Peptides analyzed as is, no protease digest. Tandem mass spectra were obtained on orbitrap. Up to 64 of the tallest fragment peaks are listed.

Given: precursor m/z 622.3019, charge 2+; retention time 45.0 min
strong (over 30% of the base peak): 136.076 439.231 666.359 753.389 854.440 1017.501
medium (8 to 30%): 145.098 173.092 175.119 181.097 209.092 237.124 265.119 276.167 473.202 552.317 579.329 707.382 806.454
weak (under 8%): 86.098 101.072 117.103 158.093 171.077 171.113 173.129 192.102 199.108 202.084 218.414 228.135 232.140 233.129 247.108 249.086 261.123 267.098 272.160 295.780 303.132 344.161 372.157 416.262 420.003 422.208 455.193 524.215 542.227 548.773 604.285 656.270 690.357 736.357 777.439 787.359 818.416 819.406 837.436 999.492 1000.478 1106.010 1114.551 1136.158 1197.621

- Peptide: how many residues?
  It contains 10 residues.

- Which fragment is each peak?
  - y(1) +R, 175.12
- y(2) +T, 276.17
- y(3) +Y, 439.23
- y(4) +I, 552.32
- y(5) +N, 666.36
- y(6) +S, 753.39
- y(7) +T, 854.44
- y(8) +Y, 1017.50
- y(9) +P, 1114.55
- y(1)-NH3, 158.09
- y(3)-NH3, 422.21
- y(6)-NH3, 736.36
- y(8)-H2O, 999.49
- y(8)-NH3, 1000.48
- y(9)-H2O 2+, 548.77
- b(2)-H2O, 209.09
- b(3)-H2O, 372.16
- b(4)-H2O, 473.20
- b(7)-H2O, 787.36
- a(2), 199.11
- int. SN, 202.08
- int. NI, 228.14
- int. PY-CO, 233.13
- int. YT-CO, 237.12
- int. YT-H2O, 247.11
- int. PY, 261.12
- int. YT, 265.12
- int. TSN, 303.13
- imm(L/I), 86.10
- imm(Y), 136.08

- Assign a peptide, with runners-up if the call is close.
  EPYTSNIYTR, 0.99

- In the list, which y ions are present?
  y1, y2, y3, y4, y5, y6, y7, y8 and y9.

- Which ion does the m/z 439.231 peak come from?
  m/z 439.231: y(3), the last 3 residues (YTR), charge 1+.

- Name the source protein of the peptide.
  Ribonucleoside-diphosphate reductase large subunit (RRM1, P23921), residues 618 to 627.